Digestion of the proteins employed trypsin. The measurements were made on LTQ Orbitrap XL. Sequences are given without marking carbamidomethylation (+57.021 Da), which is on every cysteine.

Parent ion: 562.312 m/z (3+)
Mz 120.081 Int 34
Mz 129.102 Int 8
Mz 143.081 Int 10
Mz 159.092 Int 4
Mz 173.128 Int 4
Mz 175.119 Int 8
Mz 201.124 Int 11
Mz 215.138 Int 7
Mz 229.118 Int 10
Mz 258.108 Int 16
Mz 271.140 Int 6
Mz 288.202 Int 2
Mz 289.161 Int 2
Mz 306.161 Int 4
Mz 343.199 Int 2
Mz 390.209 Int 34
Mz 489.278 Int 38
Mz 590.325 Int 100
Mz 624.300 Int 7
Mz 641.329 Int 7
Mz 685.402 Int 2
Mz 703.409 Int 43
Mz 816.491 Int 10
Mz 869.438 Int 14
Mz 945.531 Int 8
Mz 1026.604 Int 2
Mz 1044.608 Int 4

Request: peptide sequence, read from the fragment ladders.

Neutral mass 1683.914 Da (precursor m/z 562.312, 3+).

y series, reading in from the C-terminus, initial value water plus a proton (19.018):
y1 175.119: +156.101 = R
y2 289.161: +114.042 = N
y3 390.209: +101.048 = T
y4 489.278: +99.069 = V
y5 590.325: +101.047 = T
y6 703.409: +113.084 = L/I
y7 816.491: +113.082 = L/I
y8 945.531: +129.040 = E
y9 1044.608: +99.077 = V
From the last y ion up to MH+: 640.31 = a gap of unknown composition

Stepping through the b ions from the N-terminus, beginning from a proton (1.007):
b2 143.081: +142.074 = possibly A + A
b3 258.108: +115.027 = D
b ion 641.329: +383.221 = a gap of unknown composition
b ion 869.438: +228.109 = perhaps D + L/I, or E + V, or M + P (order unknown)

Combined: [gap 142.074]D[gap 383.221]VELLTVTNR. These steps give only the mass of each gap. Mass does not tell L from I, so L stands for either.

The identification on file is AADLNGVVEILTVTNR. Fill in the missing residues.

142.074 Da is AA, whose residues add up to 142.074.
383.221 Da is LNGV, whose residues add up to 383.217.
Calculated mass 1683.916 Da; observed 1683.914 Da.

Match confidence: firm, 99%
Ions assigned:
- 175.119: y1
- 289.161: y2
- 390.209: y3
- 489.278: y4
- 590.325: y5
- 703.409: y6
- 816.491: y7
- 945.531: y8
- 1044.608: y9
- 143.081: b2
- 258.108: b3
- 641.329: b7
- 869.438: b9
- 685.402: y6-H2O
- 343.199: y6-H2O(2+)
- 624.300: b7-NH3
- 173.128: int TV-CO
- 201.124: int TV
- 215.138: int LT
- 229.118: int DL
- 271.140: int NGV